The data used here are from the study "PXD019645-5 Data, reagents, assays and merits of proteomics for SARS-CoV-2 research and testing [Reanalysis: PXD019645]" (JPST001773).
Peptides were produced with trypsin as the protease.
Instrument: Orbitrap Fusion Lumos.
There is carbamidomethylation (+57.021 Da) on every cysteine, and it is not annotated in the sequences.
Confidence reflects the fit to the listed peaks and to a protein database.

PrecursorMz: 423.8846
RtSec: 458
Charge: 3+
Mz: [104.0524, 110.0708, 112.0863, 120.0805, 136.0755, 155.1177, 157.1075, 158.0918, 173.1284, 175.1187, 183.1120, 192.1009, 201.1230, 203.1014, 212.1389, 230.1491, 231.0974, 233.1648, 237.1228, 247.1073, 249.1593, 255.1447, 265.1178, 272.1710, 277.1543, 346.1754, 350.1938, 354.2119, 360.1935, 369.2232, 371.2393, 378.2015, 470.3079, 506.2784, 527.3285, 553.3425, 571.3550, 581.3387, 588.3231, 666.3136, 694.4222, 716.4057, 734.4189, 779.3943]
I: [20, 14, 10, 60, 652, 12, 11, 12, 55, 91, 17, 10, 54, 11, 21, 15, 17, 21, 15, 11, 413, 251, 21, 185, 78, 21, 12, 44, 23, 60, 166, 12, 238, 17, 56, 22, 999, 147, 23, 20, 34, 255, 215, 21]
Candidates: {"LFTELCHPPR": 0.99}
Modified residues: only the fixed ones | Elemental formula: C57H88N16O15S | Calculated mass: 1268.6336 Da | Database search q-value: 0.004 | Neutral mass: 1268.632 Da | Order not shown by the fragments: L1-E4
Interpreted peaks:
175.1187,y1
272.1710,y2
369.2232,y3
506.2784,y4
666.3136,y5
779.3943,y6
157.1075,y1-H2O
158.0918,y1-NH3
255.1447,y2-NH3
233.1648,a2
110.0708,imm. H
112.0863,imm. R-NH3
120.0805,imm. F